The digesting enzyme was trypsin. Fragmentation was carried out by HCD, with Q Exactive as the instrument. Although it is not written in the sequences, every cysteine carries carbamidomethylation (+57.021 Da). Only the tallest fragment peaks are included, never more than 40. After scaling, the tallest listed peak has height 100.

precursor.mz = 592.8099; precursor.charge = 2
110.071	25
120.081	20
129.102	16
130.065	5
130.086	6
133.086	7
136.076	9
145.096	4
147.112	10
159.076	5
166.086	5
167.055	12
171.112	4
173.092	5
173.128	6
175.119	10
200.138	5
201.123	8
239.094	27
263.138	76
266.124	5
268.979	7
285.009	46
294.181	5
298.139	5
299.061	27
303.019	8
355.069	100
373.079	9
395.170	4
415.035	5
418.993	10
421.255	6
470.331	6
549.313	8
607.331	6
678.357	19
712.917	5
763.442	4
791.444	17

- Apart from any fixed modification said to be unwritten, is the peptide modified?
  No, there is none to report.

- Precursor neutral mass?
  1183.605 Da, where the mass equals 2 times (m/z − 1.00728).

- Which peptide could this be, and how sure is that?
  AIVHQELMPF
How sure: 0.99
Lower-ranked matches: n/a

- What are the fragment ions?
  166.09 y1; 263.14 y2; 421.26 b4; 549.31 b5; 678.36 b6; 791.44 b7; 763.44 a7; 110.07 Imm-H; 120.08 Imm-F